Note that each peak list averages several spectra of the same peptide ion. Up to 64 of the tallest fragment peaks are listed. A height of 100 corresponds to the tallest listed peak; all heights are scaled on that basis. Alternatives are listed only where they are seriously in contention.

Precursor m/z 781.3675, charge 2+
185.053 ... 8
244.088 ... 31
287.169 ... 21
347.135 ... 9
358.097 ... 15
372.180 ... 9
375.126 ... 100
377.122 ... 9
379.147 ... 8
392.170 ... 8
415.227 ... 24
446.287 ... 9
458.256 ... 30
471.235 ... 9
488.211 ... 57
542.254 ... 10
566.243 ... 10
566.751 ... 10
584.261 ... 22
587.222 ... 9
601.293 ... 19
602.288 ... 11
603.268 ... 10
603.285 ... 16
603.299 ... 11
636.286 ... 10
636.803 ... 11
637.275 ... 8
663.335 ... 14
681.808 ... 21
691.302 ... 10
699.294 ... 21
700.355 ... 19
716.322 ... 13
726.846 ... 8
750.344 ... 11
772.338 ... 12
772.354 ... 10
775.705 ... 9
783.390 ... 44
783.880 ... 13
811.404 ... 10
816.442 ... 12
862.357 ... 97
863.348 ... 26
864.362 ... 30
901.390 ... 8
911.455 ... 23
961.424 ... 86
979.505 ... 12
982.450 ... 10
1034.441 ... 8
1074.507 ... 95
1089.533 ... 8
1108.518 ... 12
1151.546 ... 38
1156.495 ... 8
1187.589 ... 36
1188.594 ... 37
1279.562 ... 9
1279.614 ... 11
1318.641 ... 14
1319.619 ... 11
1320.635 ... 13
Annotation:
m/z 375.126: b3
m/z 862.357: y6
m/z 1074.507: y8
m/z 961.424: y7
m/z 488.211: b4
m/z 1188.594: y9+i
m/z 1187.589: y9
m/z 244.088: b2
m/z 863.348: y6+i
m/z 584.261: b5-NH3
m/z 699.294: y5
m/z 700.355: b6
m/z 601.293: b5
m/z 358.097: b3-NH3
m/z 1318.641: y10
m/z 602.288: b5+i
m/z 772.354: parent-H2O^2
m/z 347.135: a3
Top hit: NEMILVYEYMEK
ID confidence: 0.99
Formula: C70H108N14O22S2
Calculated monoisotopic mass: 1560.7204 Da
Matched intensity: 53%
Bonds covered: 6 of 11
Order not shown by the fragments: N1-E2, E8-K12

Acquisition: Organism of origin: Zea mays. Fragmentation technique: CID.